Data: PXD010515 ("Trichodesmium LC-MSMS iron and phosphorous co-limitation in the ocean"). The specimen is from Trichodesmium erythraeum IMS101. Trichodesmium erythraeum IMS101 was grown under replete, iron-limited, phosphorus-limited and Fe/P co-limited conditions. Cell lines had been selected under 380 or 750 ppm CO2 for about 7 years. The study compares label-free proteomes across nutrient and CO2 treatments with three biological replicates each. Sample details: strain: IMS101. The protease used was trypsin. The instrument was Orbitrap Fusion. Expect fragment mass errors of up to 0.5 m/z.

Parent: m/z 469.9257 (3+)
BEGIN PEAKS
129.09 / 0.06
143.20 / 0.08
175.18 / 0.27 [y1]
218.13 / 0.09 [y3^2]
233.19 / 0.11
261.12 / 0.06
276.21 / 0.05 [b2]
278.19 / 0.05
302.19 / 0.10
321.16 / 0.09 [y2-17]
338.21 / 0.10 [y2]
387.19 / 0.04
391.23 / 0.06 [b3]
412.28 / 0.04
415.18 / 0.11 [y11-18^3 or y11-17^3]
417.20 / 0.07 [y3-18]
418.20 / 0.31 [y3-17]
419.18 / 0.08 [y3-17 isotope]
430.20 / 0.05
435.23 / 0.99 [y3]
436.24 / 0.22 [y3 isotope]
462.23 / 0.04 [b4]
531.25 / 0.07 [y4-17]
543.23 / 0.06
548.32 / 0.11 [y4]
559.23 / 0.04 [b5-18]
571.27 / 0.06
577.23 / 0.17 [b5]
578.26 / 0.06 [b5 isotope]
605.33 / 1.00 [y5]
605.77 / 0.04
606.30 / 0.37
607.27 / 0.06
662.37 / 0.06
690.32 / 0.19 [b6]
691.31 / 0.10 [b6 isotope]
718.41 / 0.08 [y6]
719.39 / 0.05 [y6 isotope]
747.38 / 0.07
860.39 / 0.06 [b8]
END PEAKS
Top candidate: FKDADLIGIPYR 0.99
Formula: C66H102N16O18; Calculated mass: 1406.7558 Da; Error: -0.4 ppm; Matched intensity: 77%; Bonds covered: 10 of 11; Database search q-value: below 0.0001; Protein's organism: Trichodesmium erythraeum; Stretches of unproven order: F1-K2